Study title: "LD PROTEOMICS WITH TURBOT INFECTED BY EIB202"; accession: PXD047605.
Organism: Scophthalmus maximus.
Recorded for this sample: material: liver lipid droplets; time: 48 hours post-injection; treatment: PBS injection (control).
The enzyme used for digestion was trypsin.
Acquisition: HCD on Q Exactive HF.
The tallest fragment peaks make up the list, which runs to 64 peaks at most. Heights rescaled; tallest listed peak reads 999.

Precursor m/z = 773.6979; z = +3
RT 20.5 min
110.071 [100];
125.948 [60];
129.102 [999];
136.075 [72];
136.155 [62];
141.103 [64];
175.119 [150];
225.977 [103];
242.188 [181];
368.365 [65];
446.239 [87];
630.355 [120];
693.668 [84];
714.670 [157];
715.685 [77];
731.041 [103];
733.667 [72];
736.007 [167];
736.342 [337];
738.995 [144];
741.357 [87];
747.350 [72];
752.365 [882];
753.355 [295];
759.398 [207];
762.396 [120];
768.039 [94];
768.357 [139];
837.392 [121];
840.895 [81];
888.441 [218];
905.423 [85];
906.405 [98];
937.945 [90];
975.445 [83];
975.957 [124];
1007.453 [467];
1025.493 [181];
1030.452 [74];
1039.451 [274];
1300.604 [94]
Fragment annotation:
y(1)	175.12
y(6)	630.36
y(7)	759.40
y(8)	888.44
y(9)	1025.49
y(11)	1300.60
y(14)^2	837.39
y(18)^2	1039.45
y(19)^3	736.01
b(2)	242.19
b(4)	446.24
b(8)	906.41
y(18)-CH4SO^2	1007.45
y(18)-H2O^2	1030.45
b(3)-H2O^2	141.10
precursor-CH4SO^3	752.37
imm. H	110.07
y(19)^3 M+1	736.34
Possible identities:
1. LKGM[+15.9949]EAEMIQM[+15.9949]HEELAAAER 50%
2. LKGMEAEM[+15.9949]IQM[+15.9949]HEELAAAER 45%
Measured neutral mass: 2318.072 Da